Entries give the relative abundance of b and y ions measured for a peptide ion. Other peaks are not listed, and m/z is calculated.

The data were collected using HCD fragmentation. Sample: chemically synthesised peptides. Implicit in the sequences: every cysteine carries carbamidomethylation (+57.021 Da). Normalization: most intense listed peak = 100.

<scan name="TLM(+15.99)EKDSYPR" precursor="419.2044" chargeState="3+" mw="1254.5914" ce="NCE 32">
<peak_mz>136.589 175.119 215.139 272.172 362.174 383.198 435.235 447.719 521.237 522.267 577.779 637.294 765.389 821.371 894.432</peak_mz>
<h>2.0 36.0 17.0 74.0 2.0 28.0 22.0 9.0 100.0 84.0 28.0 91.0 38.0 1.0 26.0</h>
<ann>"y2++" "y1" "b2" "y2" "b3" "y6++" "y3" "y7++" "y8++" "y4" "y9++" "y5" "y6" "b7" "y7"</ann>
</scan>

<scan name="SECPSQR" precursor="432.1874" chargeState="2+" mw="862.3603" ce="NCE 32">
<peak_mz>175.119 217.082 244.135 303.178 324.150 377.113 390.210 487.262 647.293</peak_mz>
<h>10.0 22.0 9.0 3.0 16.0 5.0 10.0 100.0 59.0</h>
<ann>"y1" "b2" "y4++" "y2" "y5++" "b3" "y3" "y4" "y5"</ann>
</scan>

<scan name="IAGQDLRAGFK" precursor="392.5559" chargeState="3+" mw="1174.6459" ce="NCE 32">
<peak_mz>147.113 185.128 294.181 346.216 351.203 403.730 422.240 467.759 496.270 531.788 578.341 691.425 806.452 934.510 991.532</peak_mz>
<h>63.0 20.0 16.0 35.0 11.0 13.0 12.0 13.0 74.0 56.0 23.0 65.0 100.0 20.0 11.0</h>
<ann>"y1" "b2" "y2" "y6++" "y3" "y7++" "y4" "y8++" "y9++" "y10++" "y5" "y6" "y7" "y8" "y9"</ann>
</scan>

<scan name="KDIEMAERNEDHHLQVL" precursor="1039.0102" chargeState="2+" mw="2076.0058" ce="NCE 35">
<peak_mz>132.102 244.129 357.213 359.229 486.256 609.372 617.296 666.298 734.828 746.431 803.357 817.376 859.899 917.449 923.929 973.477 1087.520 1216.563 1331.590 1468.649</peak_mz>
<h>5.4 6.5 6.5 4.3 4.3 17.4 3.3 6.5 35.9 15.2 100.0 5.4 65.2 7.6 79.3 25.0 3.3 6.5 42.4 17.4</h>
<ann>"y1" "b2" "b3" "y3" "b4" "y5" "b5" "b11++" "b12++" "y6" "b13++" "b7" "b14++" "y15++" "b15++" "b8" "b9" "b10" "b11" "b12"</ann>
</scan>

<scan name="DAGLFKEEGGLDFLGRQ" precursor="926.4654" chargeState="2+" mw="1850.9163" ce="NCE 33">
<peak_mz>147.076 187.071 244.093 303.178 357.177 360.199 473.283 504.245 620.352 632.340 674.846 735.378 748.381 761.383 804.923 833.433 848.462 853.431 868.952 890.425 905.484 947.447 962.505 1091.548 1117.552 1220.591 1232.579 1348.686 1495.754</peak_mz>
<h>6.0 16.0 100.0 4.0 54.0 22.0 12.0 13.0 56.0 2.0 30.0 13.0 19.0 18.0 5.0 9.0 6.0 5.0 13.0 8.0 14.0 2.0 49.0 45.0 1.0 56.0 4.0 20.0 3.0</h>
<ann>"y1" "b2" "b3" "y2" "b4" "y3" "y4" "b5" "y5" "b6" "y12++" "y6" "y13++" "b7" "y14++" "y15++" "y7" "b16++" "y16++" "b8" "y8" "b9" "y9" "y10" "b11" "y11" "b12" "y12" "y13"</ann>
</scan>

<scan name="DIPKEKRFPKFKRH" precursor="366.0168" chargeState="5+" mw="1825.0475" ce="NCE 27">
<peak_mz>156.077 229.118 294.174 356.205 415.256 440.273 458.270 480.282 500.969 533.319 587.341 686.902</peak_mz>
<h>100.0 11.0 20.0 5.0 41.0 15.0 41.0 5.0 87.0 14.0 15.0 6.0</h>
<ann>"y1" "b2" "y4++" "b6++" "y9+++" "y3" "y10+++" "y7++" "y11+++" "y12+++" "y4" "y10++"</ann>
</scan>

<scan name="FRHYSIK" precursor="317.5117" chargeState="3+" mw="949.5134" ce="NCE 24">
<peak_mz>147.113 221.121 255.650 260.197 302.653 304.177 324.179 346.169 347.229 402.230 402.711 441.236 510.292 604.299 691.331</peak_mz>
<h>53.0 42.0 21.0 20.0 30.0 40.0 15.0 93.0 59.0 18.0 16.0 100.0 36.0 14.0 55.0</h>
<ann>"y1" "b3++" "y4++" "y2" "b4++" "b2" "y5++" "b5++" "y3" "y6++" "b6++" "b3" "y4" "b4" "b5"</ann>
</scan>

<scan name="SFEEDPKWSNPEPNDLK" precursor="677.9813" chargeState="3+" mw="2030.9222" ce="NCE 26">
<peak_mz>147.113 235.108 260.197 364.150 406.711 493.193 586.320 608.220 712.862 812.415 834.897 899.418 1013.490 1106.479 1199.569 1220.522</peak_mz>
<h>18.9 75.8 25.3 17.9 36.8 4.2 58.9 14.7 90.5 70.5 35.8 100.0 6.3 15.8 7.4 23.2</h>
<ann>"y1" "b2" "y2" "b3" "y7++" "b4" "y5" "b5" "y12++" "y7" "y14++" "y15++" "y9" "b9" "y10" "b10"</ann>
</scan>

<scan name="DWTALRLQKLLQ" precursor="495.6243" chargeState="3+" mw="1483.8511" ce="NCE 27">
<peak_mz>147.076 260.160 302.114 403.161 449.795 506.337 541.856 592.380 669.898</peak_mz>
<h>5.0 4.0 18.0 2.0 2.0 7.0 24.0 100.0 5.0</h>
<ann>"y1" "y2" "b2" "b3" "y7++" "y8++" "y9++" "y10++" "b11++"</ann>
</scan>

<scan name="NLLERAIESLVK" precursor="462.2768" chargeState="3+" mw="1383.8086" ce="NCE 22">
<peak_mz>147.113 228.134 341.218 446.297 458.285 522.806 575.340 579.348 635.890</peak_mz>
<h>1.0 11.0 2.0 2.0 2.0 20.0 6.0 100.0 9.0</h>
<ann>"y1" "b2" "b3" "y4" "y8++" "y9++" "y5" "y10++" "y11++"</ann>
</scan>

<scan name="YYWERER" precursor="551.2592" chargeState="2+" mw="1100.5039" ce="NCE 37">
<peak_mz>175.119 295.156 304.162 327.134 388.196 460.263 469.728 513.213 589.305 642.256 775.385 798.357 927.400 938.448</peak_mz>
<h>100.0 3.7 19.8 23.5 32.1 12.3 51.9 4.9 12.3 3.7 33.3 19.8 14.8 9.9</h>
<ann>"y1" "y4++" "y2" "b2" "y5++" "y3" "y6++" "b3" "y4" "b4" "y5" "b5" "b6" "y6"</ann>
</scan>

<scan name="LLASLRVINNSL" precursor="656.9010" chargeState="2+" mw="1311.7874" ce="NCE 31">
<peak_mz>132.102 219.134 227.175 298.213 333.177 385.245 433.795 447.220 490.816 547.838 560.304 591.354 654.430 659.372 753.498 815.473 866.582 928.557 980.625 1015.589 1086.627 1094.668 1181.700 1199.711</peak_mz>
<h>9.0 33.0 100.0 21.0 9.0 5.0 1.0 10.0 6.0 10.0 5.0 23.0 15.0 2.0 18.0 15.0 51.0 13.0 29.0 27.0 82.0 20.0 6.0 9.0</h>
<ann>"y1" "y2" "b2" "b3" "y3" "b4" "b8++" "y4" "b9++" "b10++" "y5" "b11++" "b6" "y6" "b7" "y7" "b8" "y8" "b9" "y9" "y10" "b10" "b11" "y11"</ann>
</scan>